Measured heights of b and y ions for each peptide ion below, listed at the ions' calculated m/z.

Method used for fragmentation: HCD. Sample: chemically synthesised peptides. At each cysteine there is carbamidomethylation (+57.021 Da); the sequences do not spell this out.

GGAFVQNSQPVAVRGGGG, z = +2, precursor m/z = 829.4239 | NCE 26
133.061 = 1 y2
186.087 = 6 b3
247.104 = 1 y4
333.156 = 24 b4
385.219 = 1 y9++
403.205 = 23 y5
432.224 = 19 b5
449.249 = 1 y10++
502.273 = 13 y6
560.283 = 8 b6
573.310 = 28 y7
613.815 = 4 y13++
663.350 = 3 y14++
672.379 = 3 y8
674.326 = 4 b7
706.376 = 1 b14++
734.886 = 1 b15++
736.884 = 2 y15++
761.358 = 5 b8
763.397 = 1 b16++
769.432 = 100 y9
772.402 = 1 y16++
791.908 = 1 b17++
889.416 = 7 b9
897.490 = 16 y10
984.522 = 23 y11
986.469 = 1 b10
1085.537 = 3 b11
1098.565 = 33 y12
1156.575 = 2 b12
1226.624 = 38 y13
1255.643 = 2 b13
1325.692 = 9 y14

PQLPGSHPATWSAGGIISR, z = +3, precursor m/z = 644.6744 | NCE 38
175.119 = 28 y1
226.119 = 100 b2
339.203 = 19 b3
359.188 = 2 b7++
375.235 = 6 y3
580.309 = 2 b6
602.362 = 18 y6
630.312 = 3 b12++
673.399 = 16 y7
717.368 = 10 b7
760.431 = 36 y8
797.410 = 12 y16++
946.510 = 23 y9
1047.558 = 23 y10
1118.595 = 15 y11
1215.648 = 75 y12

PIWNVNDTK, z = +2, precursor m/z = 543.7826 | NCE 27
147.113 = 19 y1
211.144 = 46 b2
248.160 = 30 y2
397.223 = 7 b3
477.230 = 24 y4
511.266 = 10 b4
576.299 = 8 y5
690.342 = 28 y6
839.405 = 15 b7
876.421 = 100 y7
989.505 = 13 y8

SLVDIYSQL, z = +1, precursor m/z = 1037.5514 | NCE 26
201.123 = 18 b2
260.160 = 17 y2
300.192 = 12 b3
347.193 = 14 y3
415.219 = 95 b4
528.303 = 100 b5
623.340 = 11 y5
691.366 = 58 b6
738.367 = 6 y6
778.398 = 30 b7
837.435 = 4 y7
906.457 = 20 b8

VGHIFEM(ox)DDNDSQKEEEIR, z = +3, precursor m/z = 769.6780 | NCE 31
175.119 = 14 y1
288.203 = 34 y2
294.156 = 100 b3
402.217 = 5 y6++
407.240 = 30 b4
417.246 = 7 y3
466.246 = 2 y7++
509.762 = 15 y8++
530.724 = 2 b9++
546.288 = 15 y4
554.309 = 9 b5
567.275 = 2 y9++
624.297 = 14 y10++
675.331 = 28 y5
681.810 = 12 y11++
683.351 = 8 b6
739.324 = 5 y12++
803.426 = 18 y6
812.841 = 10 y13++
830.387 = 4 b7
877.363 = 14 y14++
931.484 = 6 y7
945.413 = 2 b8
950.897 = 48 y15++
1007.439 = 26 y16++
1010.415 = 5 b17++
1018.516 = 11 y8
1060.440 = 4 b9
1133.543 = 5 y9
1247.586 = 4 y10
1289.510 = 2 b11
1362.613 = 2 y11
1376.542 = 2 b12
1477.640 = 2 y12

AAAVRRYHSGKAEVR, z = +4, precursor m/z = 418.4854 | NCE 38
143.081 = 25 b2
175.119 = 73 y1
214.119 = 9 b3
237.637 = 2 y4++
274.187 = 88 y2
301.685 = 3 y5++
313.198 = 13 b6++
330.195 = 2 y6++
373.711 = 6 y7++
394.730 = 2 b7++
399.892 = 3 b11+++
403.230 = 81 y3
423.571 = 9 b12+++
442.241 = 7 y8++
463.259 = 16 b8++
466.585 = 3 b13+++
469.288 = 3 b5
474.267 = 100 y4
506.775 = 8 b9++
510.287 = 11 y13+++
523.773 = 2 y9++
533.966 = 28 y14+++
535.286 = 33 b10++
599.334 = 35 b11++
602.362 = 9 y5
659.383 = 14 y6
699.373 = 3 b13++
746.416 = 17 y7
788.453 = 4 b7
883.474 = 2 y8

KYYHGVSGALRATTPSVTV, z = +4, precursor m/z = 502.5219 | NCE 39
110.071 = 35 imm H
118.086 = 74 y1
219.134 = 100 y2
296.648 = 12 b4++
325.158 = 17 b5++
374.692 = 6 b6++
418.208 = 4 b7++
455.229 = 15 b3
502.600 = 10 b14+++
592.288 = 32 b4
649.309 = 12 b5
652.349 = 5 b12++
702.873 = 17 b13++
748.378 = 12 b6
753.397 = 55 b14++
801.923 = 5 b15++
835.410 = 6 b7
845.439 = 25 b16++

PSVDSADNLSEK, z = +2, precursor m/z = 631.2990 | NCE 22
147.113 = 17 y1
185.092 = 76 b2
276.155 = 6 y2
284.160 = 41 b3
363.187 = 26 y3
399.187 = 69 b4
486.219 = 11 b5
539.257 = 21 y10++
557.257 = 8 b6
582.773 = 7 y11++
590.314 = 26 y5
672.284 = 24 b7
705.341 = 30 y6
776.378 = 35 y7
863.411 = 71 y8
978.437 = 100 y9
1077.506 = 74 y10
1115.485 = 17 b11
1164.538 = 55 y11

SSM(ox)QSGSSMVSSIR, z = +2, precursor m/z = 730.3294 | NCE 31
175.119 = 16 y1
288.203 = 4 y2
322.107 = 11 b3
375.235 = 9 y3
450.165 = 9 b4
462.267 = 46 y4
537.197 = 8 b5
561.336 = 20 y5
643.297 = 7 y12++
692.376 = 17 y6
779.408 = 30 y7
866.440 = 25 y8
923.461 = 91 y9
1010.494 = 100 y10
1138.552 = 55 y11

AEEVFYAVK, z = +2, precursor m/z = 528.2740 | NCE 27
147.113 = 8 y1
201.087 = 75 b2
246.181 = 6 y2
314.179 = 4 y5++
317.218 = 13 y3
330.130 = 23 b3
363.713 = 3 y6++
428.234 = 1 y7++
429.198 = 4 b4
480.282 = 17 y4
492.755 = 1 y8++
576.266 = 1 b5
627.350 = 45 y5
726.419 = 40 y6
739.330 = 1 b6
810.367 = 1 b7
855.461 = 100 y7
909.435 = 1 b8
984.504 = 5 y8

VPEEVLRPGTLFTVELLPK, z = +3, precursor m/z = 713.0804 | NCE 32
147.113 = 8 y1
197.128 = 11 b2
244.166 = 100 y2
326.171 = 3 b3
357.250 = 7 y3
412.237 = 1 b7++
455.214 = 9 b4
470.334 = 5 y4
473.784 = 1 y8++
539.798 = 1 b10++
554.282 = 2 b5
596.340 = 2 b11++
599.376 = 3 y5
657.887 = 2 y12++
667.366 = 1 b6
669.874 = 3 b12++
698.445 = 4 y6
720.398 = 11 b13++
735.938 = 5 y13++
769.932 = 2 b14++
792.480 = 13 y14++
799.492 = 7 y7
823.467 = 4 b7
834.454 = 10 b15++
842.014 = 15 y15++
890.996 = 1 b16++
906.535 = 36 y16++
946.561 = 5 y8
971.056 = 40 y17++
977.541 = 1 b9
1019.583 = 14 y18++
1059.645 = 1 y9
1191.673 = 2 b11
1314.767 = 3 y12
1667.900 = 1 b15